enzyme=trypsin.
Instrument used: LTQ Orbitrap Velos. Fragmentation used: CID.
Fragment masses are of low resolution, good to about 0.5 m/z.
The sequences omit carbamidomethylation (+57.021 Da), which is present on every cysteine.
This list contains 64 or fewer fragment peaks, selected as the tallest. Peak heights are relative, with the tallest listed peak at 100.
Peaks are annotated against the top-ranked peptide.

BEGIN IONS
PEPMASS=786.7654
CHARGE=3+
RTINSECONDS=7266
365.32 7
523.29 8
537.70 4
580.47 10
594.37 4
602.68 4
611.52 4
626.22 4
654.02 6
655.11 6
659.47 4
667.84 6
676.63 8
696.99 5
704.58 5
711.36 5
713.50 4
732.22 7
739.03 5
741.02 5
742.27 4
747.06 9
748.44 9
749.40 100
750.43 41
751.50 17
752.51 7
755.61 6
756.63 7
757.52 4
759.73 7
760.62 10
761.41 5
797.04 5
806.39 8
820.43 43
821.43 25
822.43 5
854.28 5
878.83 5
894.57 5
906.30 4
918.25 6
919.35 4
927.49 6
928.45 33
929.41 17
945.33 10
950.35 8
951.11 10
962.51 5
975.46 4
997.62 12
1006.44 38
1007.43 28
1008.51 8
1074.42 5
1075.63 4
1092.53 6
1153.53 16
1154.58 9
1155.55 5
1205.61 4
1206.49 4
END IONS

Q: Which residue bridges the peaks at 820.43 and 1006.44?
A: Taking the difference yields 186.01, in agreement with tryptophan (W), residue mass 186.08.

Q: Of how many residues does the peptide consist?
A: Residue count: 20.

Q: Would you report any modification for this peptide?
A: Yes, report a heavy SILAC label on K3, a heavy SILAC label on K4 and a heavy SILAC label on K20.

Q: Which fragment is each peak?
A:
y3+ +PLK(+8)	365.32
y5+ +SA	523.29
y7+ +PE	749.40
y8+ +A	820.43
y9+ +W	1006.44
y10+ +F	1153.53
b8+	945.33
b9+ +F	1092.53
b10+ +I	1205.61
b11++ +F	676.63
b17++	997.62
b8-H2O+	927.49
b8-NH3+	928.45
y7+ isotope	750.43
y8+ isotope	821.43
b8-NH3+ isotope	929.41
y9+ isotope	1007.43
y10+ isotope	1154.58
b10+ isotope	1206.49

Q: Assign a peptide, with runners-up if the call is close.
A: ESK(+8)K(+8)EDLVFIFWAPESAPLK(+8)
Confidence: very high